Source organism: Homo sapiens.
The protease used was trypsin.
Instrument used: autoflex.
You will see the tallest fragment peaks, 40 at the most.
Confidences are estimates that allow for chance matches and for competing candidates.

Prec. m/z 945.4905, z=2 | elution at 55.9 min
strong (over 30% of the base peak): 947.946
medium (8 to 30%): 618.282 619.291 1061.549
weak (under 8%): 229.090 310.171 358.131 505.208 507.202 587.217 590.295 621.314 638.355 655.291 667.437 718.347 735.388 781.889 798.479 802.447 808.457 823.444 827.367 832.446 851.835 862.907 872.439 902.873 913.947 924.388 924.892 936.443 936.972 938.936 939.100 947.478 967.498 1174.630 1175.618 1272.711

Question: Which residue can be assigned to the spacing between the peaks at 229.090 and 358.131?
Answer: A residue mass of 129.043, that of glutamate (E), matches the observed gap of 129.041.

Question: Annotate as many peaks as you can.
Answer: 310.171 -> y2 | 638.355 -> y5 | 808.457 -> y7 | 1272.711 -> y11 | 229.090 -> b2 | 358.131 -> b3 | 505.208 -> b4 | 618.282 -> b5 | 967.498 -> b8 | 872.439 -> b15++ | 621.314 -> y5-NH3 | 781.889 -> b14-H2O++ | 590.295 -> a5 | 936.972 -> parent-NH3++

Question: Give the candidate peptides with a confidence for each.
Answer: NNEFIVIHN(deam)GIITNYK, probability 95%

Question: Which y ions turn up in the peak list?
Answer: y2, y5, y7 and y11.

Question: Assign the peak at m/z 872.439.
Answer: You are looking at b15++ at m/z 872.439, which corresponds to the first 15 residues (NNEFIVIHNGIITNY), charge 2+.

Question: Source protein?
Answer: Glutamine--fructose-6-phosphate aminotransferase [isomerizing] 1 (GFPT1, Q06210), residues 115 to 130.

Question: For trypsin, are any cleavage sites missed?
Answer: There are none.